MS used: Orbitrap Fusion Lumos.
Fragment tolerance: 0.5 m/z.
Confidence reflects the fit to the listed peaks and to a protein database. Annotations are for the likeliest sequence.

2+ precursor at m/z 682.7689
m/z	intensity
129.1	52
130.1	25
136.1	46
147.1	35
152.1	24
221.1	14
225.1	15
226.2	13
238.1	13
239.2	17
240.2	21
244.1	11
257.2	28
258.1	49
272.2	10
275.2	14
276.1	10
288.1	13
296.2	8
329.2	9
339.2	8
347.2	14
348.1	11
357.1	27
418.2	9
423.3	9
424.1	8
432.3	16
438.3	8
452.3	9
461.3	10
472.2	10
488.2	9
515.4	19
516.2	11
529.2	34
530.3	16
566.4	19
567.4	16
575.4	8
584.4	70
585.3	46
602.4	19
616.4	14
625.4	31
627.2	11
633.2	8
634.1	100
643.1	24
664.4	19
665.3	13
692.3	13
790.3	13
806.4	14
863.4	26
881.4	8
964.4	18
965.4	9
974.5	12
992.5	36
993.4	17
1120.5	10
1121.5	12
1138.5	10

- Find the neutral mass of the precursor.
  The value is 1363.523 Da, the product of (m/z − 1.00728) and 2.

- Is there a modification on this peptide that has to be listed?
  Modified: yes (phosphorylation on S3).

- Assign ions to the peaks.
  a1+	129.1
imm. Y	136.1
y1+	147.1
y2-H2O+	257.2
y2+	275.2
b2+	288.1
b3-H3PO4+	357.1
b8-H3PO4++	432.3
y4+	461.3
b5-H3PO4+	529.2
b5-H3PO4+ isotope	530.3
y5+	575.4
b5+	627.2
prec-H3PO4++	634.1
b6-H3PO4+	692.3
b6+	790.3
b7-H3PO4+	806.4
b8-H3PO4+	863.4
b9-H3PO4+	992.5
b9-H3PO4+ isotope	993.4
b10-H3PO4+	1120.5

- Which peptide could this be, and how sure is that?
  RMS[Phospho]GDYNGEQK
Chance of being right: 99%
Other contenders: none found